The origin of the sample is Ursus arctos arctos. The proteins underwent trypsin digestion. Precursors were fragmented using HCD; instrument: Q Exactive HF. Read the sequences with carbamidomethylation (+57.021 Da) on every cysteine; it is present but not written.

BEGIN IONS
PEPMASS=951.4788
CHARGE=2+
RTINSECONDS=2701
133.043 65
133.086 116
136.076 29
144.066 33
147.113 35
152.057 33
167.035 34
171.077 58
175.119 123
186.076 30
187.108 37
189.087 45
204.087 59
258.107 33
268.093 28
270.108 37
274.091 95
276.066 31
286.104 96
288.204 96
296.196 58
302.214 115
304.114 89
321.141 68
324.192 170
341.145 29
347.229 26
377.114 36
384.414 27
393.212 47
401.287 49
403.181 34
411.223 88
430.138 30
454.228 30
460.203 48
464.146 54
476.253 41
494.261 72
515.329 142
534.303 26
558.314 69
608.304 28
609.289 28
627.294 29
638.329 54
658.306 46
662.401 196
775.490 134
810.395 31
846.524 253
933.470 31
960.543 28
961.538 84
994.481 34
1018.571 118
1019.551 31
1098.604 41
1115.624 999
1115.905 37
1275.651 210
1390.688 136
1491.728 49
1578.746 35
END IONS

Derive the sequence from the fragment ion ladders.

The precursor's neutral mass is 1900.943 Da, given m/z 951.4788 and charge 2+.

Here is the y series, read from the C-terminus and starting from water plus a proton (19.018):
y1 175.119: +156.101 = R
y2 288.204: +113.085 = L/I
y3 401.287: +113.083 = L/I
y4 515.329: +114.042 = N
y5 662.401: +147.072 = F
y6 775.490: +113.089 = L/I
y7 846.524: +71.034 = A
y8 961.538: +115.014 = D
y9 1018.571: +57.033 = G
y10 1115.624: +97.053 = P
y11 1275.651: +160.027 = C(+57.02)
y12 1390.688: +115.037 = D
y13 1491.728: +101.040 = T
y14 1578.746: +87.018 = S
The gap from the last y ion to the whole peptide (MH+) is 323.20, which corresponds to unidentified residues

b ladder (N-terminus first), start = proton (1.007):
b ion 324.192: +323.185 = unidentified residues
b ion 411.223: +87.031 = S
b ion 627.294: +216.071 = a gap consistent with D + T, or E + S

What the steps support is [323.185]STDCPGDALFNLLR; they leave the rest open. Read L as L or I.

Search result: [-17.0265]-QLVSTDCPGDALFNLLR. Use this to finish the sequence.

323.185: [-17.0265]-QLV, 323.185 by calculation
Peptide mass: 1900.935 Da (calculated).

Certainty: 99%
Assignments:
133.04 Imm-C(cam)
171.08 internal-ST-H2O
175.12 y1
187.11 internal-VS
189.09 internal-ST
270.11 internal-PGD
276.07 internal-DC
286.10 internal-STD-H2O
288.20 y2
296.20 a3
304.11 internal-STD
324.19 b3
341.15 internal-PGDA
377.11 internal-TDC
393.21 b4-H2O
401.29 y3
403.18 internal-VSTD
411.22 b4
430.14 internal-DCPG
454.23 internal-PGDAL
464.15 internal-STDC
494.26 b5-H2O
515.33 y4
558.31 y10++
609.29 b6-H2O
627.29 b6
638.33 y11++
662.40 y5
775.49 y6
846.52 y7
961.54 y8
1018.57 y9
1098.60 y10-NH3
1115.62 y10
1275.65 y11
1390.69 y12
1491.73 y13
1578.75 y14